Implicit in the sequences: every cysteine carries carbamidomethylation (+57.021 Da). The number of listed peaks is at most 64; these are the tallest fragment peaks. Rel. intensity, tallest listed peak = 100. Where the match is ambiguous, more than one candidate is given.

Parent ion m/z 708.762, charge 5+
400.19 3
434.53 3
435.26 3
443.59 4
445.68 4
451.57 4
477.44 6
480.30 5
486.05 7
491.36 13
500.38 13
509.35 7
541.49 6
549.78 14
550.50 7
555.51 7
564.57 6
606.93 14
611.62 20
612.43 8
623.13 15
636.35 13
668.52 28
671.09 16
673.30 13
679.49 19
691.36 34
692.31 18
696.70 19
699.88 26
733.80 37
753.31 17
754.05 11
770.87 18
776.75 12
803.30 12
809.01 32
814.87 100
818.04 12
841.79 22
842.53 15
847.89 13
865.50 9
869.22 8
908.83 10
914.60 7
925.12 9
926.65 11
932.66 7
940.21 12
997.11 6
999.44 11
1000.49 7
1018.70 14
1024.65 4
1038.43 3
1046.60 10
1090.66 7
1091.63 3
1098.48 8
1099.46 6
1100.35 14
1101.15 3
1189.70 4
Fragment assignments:
  555.51 y(9)++
  668.52 y(11)++
  818.04 y(14)++
  1018.70 y(18)++
  679.49 y(18)+++
  1100.35 y(19)++
  733.80 y(19)+++
  814.87 y(21)+++
  847.89 y(22)+++
  400.19 b(7)++
  999.44 b(9)+
  500.38 b(9)++
  1098.48 b(10)+
  549.78 b(10)++
  606.93 b(11)++
  925.12 b(16)++
  1046.60 b(19)++
  809.01 y(21)-H2O+++
  1000.49 b(9)+ isotope
  1099.46 b(10)+ isotope
Interpretation: FAHTNVESLVNEYDDNGEGIILFR(+6)PSHLTNK(+4)
Estimated confidence: very likely
Close rivals: none
PTMs: a heavy SILAC label on R24 and a SILAC label on K31
Monoisotopic mass: 3538.7726 Da
Explained intensity: 45%
Backbone bonds with an ion: 11 of 30
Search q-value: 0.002
From protein: Protein disulfide-isomerase A3 (PDIA3, P30101)
Organism: Homo sapiens
Neutral mass: 3538.774 Da

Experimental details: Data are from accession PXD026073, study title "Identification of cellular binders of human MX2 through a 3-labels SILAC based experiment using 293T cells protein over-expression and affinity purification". The material is from Homo sapiens. The sample: strain: 293T; material: cell lysate; extract: streptavidin affinity purification. Proteins were subjected to digestion with trypsin. The peptides were measured on LTQ Orbitrap Velos. MS2 resolution: low (0.5 m/z tolerance).